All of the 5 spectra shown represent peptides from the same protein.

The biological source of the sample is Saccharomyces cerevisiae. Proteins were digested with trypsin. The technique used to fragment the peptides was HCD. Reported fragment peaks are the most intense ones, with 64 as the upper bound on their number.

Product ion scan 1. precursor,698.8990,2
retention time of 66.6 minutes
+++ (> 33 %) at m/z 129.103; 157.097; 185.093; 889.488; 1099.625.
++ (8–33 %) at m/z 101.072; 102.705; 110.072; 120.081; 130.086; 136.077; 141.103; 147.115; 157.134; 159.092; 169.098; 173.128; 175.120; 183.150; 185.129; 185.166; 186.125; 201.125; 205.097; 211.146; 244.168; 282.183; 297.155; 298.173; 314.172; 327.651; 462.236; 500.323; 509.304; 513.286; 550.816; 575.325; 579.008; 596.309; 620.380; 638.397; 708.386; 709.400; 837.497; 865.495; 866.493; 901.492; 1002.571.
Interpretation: SPIPLNVTIWEK (0.99)
Fragment matches:
129.103 → y1-H2O
130.086 → y1-NH3
147.115 → y1
157.097 → a2
159.092 → immonium W
185.093 → b2
462.236 → y3
575.325 → y4
638.397 → PLNVTI internal
889.488 → y7
1002.571 → y8
1099.625 → y9

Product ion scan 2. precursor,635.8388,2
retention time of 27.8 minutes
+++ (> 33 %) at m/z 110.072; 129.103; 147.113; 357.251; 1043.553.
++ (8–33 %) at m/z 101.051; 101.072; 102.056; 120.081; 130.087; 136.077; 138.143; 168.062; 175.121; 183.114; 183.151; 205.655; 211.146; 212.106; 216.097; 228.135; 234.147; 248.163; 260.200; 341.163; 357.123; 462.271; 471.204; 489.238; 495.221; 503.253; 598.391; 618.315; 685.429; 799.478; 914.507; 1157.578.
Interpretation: LNEDNSLQPLK (0.99)
Fragment matches:
101.072 → immonium Q
102.056 → immonium E
129.103 → y1-H2O
130.087 → y1-NH3
147.113 → y1
183.151 → PL-CO internal
211.146 → PL internal
228.135 → b2
260.200 → y2
357.251 → y3
598.391 → y5
685.429 → y6
799.478 → y7
914.507 → y8
1043.553 → y9
1157.578 → y10

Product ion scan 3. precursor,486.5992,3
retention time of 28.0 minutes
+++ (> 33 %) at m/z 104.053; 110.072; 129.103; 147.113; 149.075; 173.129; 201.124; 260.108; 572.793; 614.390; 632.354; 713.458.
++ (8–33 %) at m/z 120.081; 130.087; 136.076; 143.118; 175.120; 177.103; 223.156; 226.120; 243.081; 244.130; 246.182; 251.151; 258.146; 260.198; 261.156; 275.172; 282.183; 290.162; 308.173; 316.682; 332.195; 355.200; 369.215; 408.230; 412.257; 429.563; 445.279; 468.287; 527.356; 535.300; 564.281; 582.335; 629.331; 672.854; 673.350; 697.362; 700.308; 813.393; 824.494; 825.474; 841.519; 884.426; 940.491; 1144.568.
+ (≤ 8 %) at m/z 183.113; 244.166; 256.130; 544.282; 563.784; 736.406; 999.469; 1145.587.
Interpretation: LSIGFDKDHIANK (0.99)
Fragment matches:
110.072 → immonium H
120.081 → immonium F
129.103 → y1-H2O
130.087 → y1-NH3
147.113 → y1
173.129 → a2
183.113 → b2-H2O
201.124 → b2
244.130 → y2-NH3
258.146 → SIG internal
261.156 → y2
332.195 → y3
445.279 → y4
544.282 → y9++
563.784 → y10-H2O++
564.281 → y10-NH3++
572.793 → y10++
582.335 → y5
629.331 → y11++
672.854 → y12++
673.350 → y12++ isotope
697.362 → y6
825.474 → y7
940.491 → y8
1144.568 → y10
Another precursor seems to contribute: MQVSPAIVK (2+, m/z 486.78): y2 246.182, b2 260.108, y5 527.356, y6 614.390, y7 713.458, y8 841.519

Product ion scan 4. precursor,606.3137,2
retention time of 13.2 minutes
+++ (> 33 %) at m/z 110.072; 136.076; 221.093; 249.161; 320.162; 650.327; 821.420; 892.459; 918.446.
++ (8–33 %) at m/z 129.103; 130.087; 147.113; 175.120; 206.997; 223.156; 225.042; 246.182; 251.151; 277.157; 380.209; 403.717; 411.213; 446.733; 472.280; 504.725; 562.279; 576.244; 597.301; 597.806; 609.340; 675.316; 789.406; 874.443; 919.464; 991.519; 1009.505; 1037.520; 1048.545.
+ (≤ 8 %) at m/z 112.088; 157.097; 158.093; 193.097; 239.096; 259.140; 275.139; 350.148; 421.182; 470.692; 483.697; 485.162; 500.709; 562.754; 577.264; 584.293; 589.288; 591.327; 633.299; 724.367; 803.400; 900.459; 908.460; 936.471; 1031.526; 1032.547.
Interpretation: YGVAPDHPEVK (0.90)
Fragment matches:
110.072 → immonium H
129.103 → y1-H2O
130.087 → y1-NH3
136.076 → immonium Y
147.113 → y1
157.097 → GV internal
193.097 → a2
221.093 → b2
246.182 → y2
320.162 → b3
350.148 → PDH internal
411.213 → y7++
421.182 → APDH internal
446.733 → y8++
472.280 → y4
576.244 → PDHPE internal
591.327 → y5-H2O
597.301 → precursor-H2O++
609.340 → y5
675.316 → PDHPEV internal
724.367 → y6
803.400 → y7-H2O
821.420 → y7
874.443 → y8-H2O
892.459 → y8
991.519 → y9
1031.526 → y10-NH3
1048.545 → y10

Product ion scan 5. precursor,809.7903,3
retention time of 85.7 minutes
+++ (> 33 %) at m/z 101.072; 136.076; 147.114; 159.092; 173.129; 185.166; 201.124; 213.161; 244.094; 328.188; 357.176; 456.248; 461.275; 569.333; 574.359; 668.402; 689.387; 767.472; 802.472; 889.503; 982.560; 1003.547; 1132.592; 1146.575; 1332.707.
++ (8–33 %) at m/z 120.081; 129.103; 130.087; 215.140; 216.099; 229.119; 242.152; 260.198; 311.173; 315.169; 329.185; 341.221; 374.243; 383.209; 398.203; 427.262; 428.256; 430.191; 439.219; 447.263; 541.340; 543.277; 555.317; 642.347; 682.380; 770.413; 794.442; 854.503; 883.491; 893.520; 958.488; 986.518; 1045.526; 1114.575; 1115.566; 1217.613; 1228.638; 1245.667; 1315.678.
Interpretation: VIQDLVVSGALSLENSIDLSNIK (0.99)
Fragment matches:
101.072 → immonium Q
129.103 → y1-H2O
130.087 → y1-NH3
147.114 → y1
173.129 → LS-CO internal
185.166 → a2
201.124 → LS internal
213.161 → b2
216.099 → SGA internal
229.119 → DL internal
242.152 → IQ internal
244.094 → QD internal
260.198 → y2
315.169 → NSI internal
328.188 → DLV internal
329.185 → SGAL internal
341.221 → b3
374.243 → y3
428.256 → a4
439.219 → b4-NH3
456.248 → b4
461.275 → y4
541.340 → a5
569.333 → b5
574.359 → y5
668.402 → b6
689.387 → y6
767.472 → b7
802.472 → y7
854.503 → b8
889.503 → y8
893.520 → b9-H2O
982.560 → b10
986.518 → y9-NH3
1003.547 → y9
1114.575 → y10-H2O
1115.566 → y10-NH3
1132.592 → y10
1228.638 → y11-NH3
1245.667 → y11
1315.678 → y12-NH3
1332.707 → y12
Another precursor seems to contribute: LTWATSFESFLSTK (2+, m/z 809.42): b2 215.140, y6 682.380, y8 958.488, y9 1045.526, y10 1146.575, y11 1217.613

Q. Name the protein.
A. Probable NADPH:adrenodoxin oxidoreductase, mitochondrial (ARH1, P48360).

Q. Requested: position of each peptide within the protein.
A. SPIPLNVTIWEK (38-49), YGVAPDHPEVK (59-69), LNEDNSLQPLK (335-345), LSIGFDKDHIANK (375-387), VIQDLVVSGALSLENSIDLSNIK (430-452).

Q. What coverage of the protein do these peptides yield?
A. Coverage by residue: 70 of 493 (14%).